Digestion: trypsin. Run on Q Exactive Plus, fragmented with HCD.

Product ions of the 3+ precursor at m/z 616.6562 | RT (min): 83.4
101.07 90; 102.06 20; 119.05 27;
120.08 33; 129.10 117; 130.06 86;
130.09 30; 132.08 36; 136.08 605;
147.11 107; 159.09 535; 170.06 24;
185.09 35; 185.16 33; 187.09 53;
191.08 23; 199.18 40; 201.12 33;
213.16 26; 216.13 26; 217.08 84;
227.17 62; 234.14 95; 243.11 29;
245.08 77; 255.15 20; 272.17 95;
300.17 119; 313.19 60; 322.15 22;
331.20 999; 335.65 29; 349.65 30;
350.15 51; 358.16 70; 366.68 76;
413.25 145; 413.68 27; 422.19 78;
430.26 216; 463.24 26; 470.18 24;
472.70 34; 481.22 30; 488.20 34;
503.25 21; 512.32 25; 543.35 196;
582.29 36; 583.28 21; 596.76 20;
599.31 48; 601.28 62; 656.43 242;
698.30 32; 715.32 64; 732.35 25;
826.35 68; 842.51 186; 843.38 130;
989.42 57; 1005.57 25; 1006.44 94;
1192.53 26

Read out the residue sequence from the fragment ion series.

Precursor m/z 616.6562 at 3+ works out to 1846.947 Da neutral mass.

We read the y series from the C-terminus, starting from water plus a proton (19.018):
y1 147.11: +128.09 = K
y2 234.14: +87.03 = S
y3 331.20: +97.06 = P
y4 430.26: +99.06 = V
y5 543.35: +113.09 = L/I
y6 656.43: +113.08 = L/I
y7 842.51: +186.08 = W
y8 1005.57: +163.06 = Y
Step from the last y ion to MH+: 842.38 = a gap, not read here

b ions read from the N-terminal end; the starting point is a proton (1.007):
b2 245.08: +244.07 = a gap (could be D + E, or M(+15.99) + P, in either order)
b4 488.20: +243.12 = a gap (could be D + K, or G + W, or R + S, in either order)
b5 601.28: +113.08 = L/I
b6 715.32: +114.04 = N
b7 843.38: +128.06 = Q
b8 1006.44: +163.06 = Y
b9 1192.53: +186.09 = W

Result: (244.07 Da)(243.12 Da)LNQYWLLVPSK, incomplete where a mass is shown. Mass does not tell L from I, so L stands for either.

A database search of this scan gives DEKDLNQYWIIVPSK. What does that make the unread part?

244.07 Da is DE, whose residues add up to 244.070.
243.12 Da is KD, whose residues add up to 243.122.
Peptide mass: 1846.947 Da (calculated).

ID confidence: 99%
Peak labels: 331.20 is y3; 136.08 is Y immonium; 159.09 is W immonium; 656.43 is y6; 430.26 is y4; 543.35 is y5; 842.51 is y7; 413.25 is internal-WII; 843.38 is b7; 300.17 is internal-WI; 129.10 is y1-H2O; 147.11 is y1; 272.17 is y5++; 234.14 is y2; 1006.44 is b8; 101.07 is Q immonium; 217.08 is a2; 422.19 is b7++; 245.08 is b2; 358.16 is b6++; 826.35 is b7-NH3; 715.32 is b6; 601.28 is b5; 227.17 is internal-II; 313.19 is y3-H2O; 989.42 is b8-NH3; 350.15 is internal-YW; 199.18 is internal-II-CO; 185.09 is internal-PS; 488.20 is b4; 185.16 is internal-IV-CO; 698.30 is b6-NH3; 349.65 is b6-NH3++; 130.09 is y1-NH3; 243.11 is internal-NQ; 413.68 is b7-NH3++; 1192.53 is b9; 216.13 is y2-H2O; 213.16 is internal-IV; 463.24 is internal-YWI; 512.32 is internal-WIIV; 1005.57 is y8; 470.18 is b4-H2O; 322.15 is internal-YW-CO; 583.28 is b5-H2O; 596.76 is b9++; 102.06 is E immonium